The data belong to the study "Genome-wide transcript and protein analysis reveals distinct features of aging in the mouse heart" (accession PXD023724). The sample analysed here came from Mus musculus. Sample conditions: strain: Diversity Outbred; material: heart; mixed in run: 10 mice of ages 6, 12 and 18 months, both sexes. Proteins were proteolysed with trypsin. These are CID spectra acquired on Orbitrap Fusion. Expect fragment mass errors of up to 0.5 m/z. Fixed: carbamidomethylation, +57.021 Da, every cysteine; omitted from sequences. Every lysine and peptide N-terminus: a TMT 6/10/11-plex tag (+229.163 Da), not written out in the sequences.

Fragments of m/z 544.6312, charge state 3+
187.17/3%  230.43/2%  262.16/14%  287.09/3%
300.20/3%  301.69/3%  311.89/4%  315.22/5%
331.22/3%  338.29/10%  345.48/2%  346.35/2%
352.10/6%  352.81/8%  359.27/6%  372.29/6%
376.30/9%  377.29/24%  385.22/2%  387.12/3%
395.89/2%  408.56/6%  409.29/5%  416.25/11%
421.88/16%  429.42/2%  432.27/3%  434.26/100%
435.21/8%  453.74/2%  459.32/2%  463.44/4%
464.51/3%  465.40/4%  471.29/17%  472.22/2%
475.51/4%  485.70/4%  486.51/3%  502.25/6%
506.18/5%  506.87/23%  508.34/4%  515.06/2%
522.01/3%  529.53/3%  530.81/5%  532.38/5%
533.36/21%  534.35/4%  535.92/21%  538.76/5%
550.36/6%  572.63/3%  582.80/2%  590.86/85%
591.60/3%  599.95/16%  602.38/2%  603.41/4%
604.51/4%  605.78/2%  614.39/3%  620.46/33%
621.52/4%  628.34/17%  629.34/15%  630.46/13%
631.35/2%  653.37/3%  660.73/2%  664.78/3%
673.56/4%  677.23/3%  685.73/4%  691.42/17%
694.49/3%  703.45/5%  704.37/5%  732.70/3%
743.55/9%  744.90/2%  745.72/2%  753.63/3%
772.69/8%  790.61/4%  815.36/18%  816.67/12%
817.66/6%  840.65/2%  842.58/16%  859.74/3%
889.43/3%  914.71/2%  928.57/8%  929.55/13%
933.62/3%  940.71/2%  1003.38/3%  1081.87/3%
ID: DGVELVVASVGDSR
Reliability: 99%
Chemical formula: C66[13C]4H119N18[15N]O25
Theoretical neutral mass: 1630.8729 Da
Error: -0.7 ppm
Matched intensity: 55%
Bond coverage: 8 of 13
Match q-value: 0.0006
Source protein: Protein phosphatase Mn(2+)-dependent 1K (Ppm1k, Q8BXN7)
Matched peaks: {"y2": 262.16, "y7^2": 346.35, "y3-H2O": 359.27, "y3": 377.29, "y8^2": 395.89, "y4-H2O": 416.25, "b6^2": 421.88, "y4": 434.26, "y4 M+1": 435.21, "b7^2": 471.29, "b8^2": 506.87, "y5": 533.36, "y5 M+1": 534.35, "b10-H2O^2": 590.86, "b10^2": 599.95, "y6-NH3": 603.41, "y6": 620.46, "y6 M+1": 621.52, "b11^2": 628.34, "y7": 691.42, "b5": 743.55, "b6": 842.58}